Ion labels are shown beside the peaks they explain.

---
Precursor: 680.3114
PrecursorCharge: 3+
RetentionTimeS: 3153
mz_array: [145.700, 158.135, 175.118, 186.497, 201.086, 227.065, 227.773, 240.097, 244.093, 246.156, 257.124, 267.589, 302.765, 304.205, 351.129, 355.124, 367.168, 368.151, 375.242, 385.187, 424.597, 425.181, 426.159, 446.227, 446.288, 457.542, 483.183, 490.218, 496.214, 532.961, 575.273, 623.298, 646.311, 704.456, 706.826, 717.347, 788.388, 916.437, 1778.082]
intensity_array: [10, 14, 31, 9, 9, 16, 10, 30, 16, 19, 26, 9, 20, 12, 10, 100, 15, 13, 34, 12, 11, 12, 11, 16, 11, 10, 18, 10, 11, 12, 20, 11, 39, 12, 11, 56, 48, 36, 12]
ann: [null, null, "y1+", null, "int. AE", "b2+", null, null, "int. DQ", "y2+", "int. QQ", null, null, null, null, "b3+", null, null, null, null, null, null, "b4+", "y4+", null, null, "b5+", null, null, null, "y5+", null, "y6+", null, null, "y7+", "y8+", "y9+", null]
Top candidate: [Gln->pyro-Glu]-QDQAGQQQQQQAAAEAEAR, probability 99%
Modifications: cyclisation to pyroglutamate on the N-terminus | Elemental formula: C80H127N29O34 | Calculated mass: 2037.9100 Da | Precursor mass error: +1.2 ppm | Share of listed intensity explained: 59% | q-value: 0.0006 | Protein: Uncharacterized protein (CHLRE_03g146227v5, A0A2K3DVD8) | Location: 520-538 | Organism: Chlamydomonas reinhardtii | Observed mass: 2037.912 Da

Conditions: organism=Chlamydomonas reinhardtii. Sample details: material: cells; extract: N-terminal peptides enriched by strong cation exchange; mix: wild type (light label) and metacaspase mutant (heavy label). Proteins were proteolysed with trypsin. Instrument and fragmentation method: Q Exactive HF, HCD.